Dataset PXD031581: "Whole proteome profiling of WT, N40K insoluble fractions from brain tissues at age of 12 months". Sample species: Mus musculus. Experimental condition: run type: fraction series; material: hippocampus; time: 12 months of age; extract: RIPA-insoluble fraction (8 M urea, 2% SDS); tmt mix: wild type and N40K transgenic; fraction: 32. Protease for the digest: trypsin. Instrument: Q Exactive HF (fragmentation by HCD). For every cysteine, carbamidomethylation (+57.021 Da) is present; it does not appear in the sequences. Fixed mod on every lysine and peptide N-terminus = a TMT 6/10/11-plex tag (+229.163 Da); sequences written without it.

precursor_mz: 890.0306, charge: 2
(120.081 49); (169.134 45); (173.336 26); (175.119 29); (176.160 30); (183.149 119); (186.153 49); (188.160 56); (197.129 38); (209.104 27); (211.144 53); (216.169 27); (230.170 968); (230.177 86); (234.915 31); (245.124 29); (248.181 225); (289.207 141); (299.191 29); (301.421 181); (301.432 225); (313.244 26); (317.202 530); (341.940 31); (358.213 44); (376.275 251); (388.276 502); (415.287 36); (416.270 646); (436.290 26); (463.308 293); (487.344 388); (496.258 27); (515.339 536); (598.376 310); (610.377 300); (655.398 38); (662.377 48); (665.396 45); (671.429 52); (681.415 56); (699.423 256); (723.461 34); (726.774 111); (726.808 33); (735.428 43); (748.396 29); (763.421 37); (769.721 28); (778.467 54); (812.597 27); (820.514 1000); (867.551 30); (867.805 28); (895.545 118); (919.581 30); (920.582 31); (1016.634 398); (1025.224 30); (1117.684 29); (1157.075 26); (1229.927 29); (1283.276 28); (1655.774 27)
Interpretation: SVVM(ox)TPVPLFSK
ID confidence: very high, 99%
Mods: oxidation on M4
Elemental formula: C77[13C]8H141N15[15N]2O21S
Calculated mass: 1778.0418 Da
Precursor mass error: +2.7 ppm
Intensity explained: 80%
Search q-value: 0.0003
Source protein: Cyclin-G-associated kinase (Gak, Q99KY4)
Location: 577-588
Protein's organism: Mus musculus
Measured neutral mass: 1778.047 Da
Marked peaks:
| m/z | ion |
|---|---|
| 376.275 | y1 +K |
| 463.308 | y2 +S |
| 610.377 | y3 +F |
| 723.461 | y4 +L |
| 820.514 | y5 +P |
| 919.581 | y6 +V |
| 1016.634 | y7 +P |
| 1117.684 | y8 +T |
| 317.202 | b1 +S |
| 416.270 | b2 +V |
| 515.339 | b3 +V |
| 662.377 | b4 +M(ox) |
| 763.421 | b5 +T |
| 598.376 | b4-CH4SO |
| 699.423 | b5-CH4SO |
| 895.545 | b7-CH4SO |
| 289.207 | a1 |
| 388.276 | a2 |
| 487.344 | a3 |
| 735.428 | a5 |
| 169.134 | internal PV-CO |
| 183.149 | internal PL-CO |
| 197.129 | internal PV |
| 211.144 | internal PL |
| 358.213 | internal PLF |
| 120.081 | Imm-F |
| 230.170 | intact tag |
| 920.582 | y6 iso1 |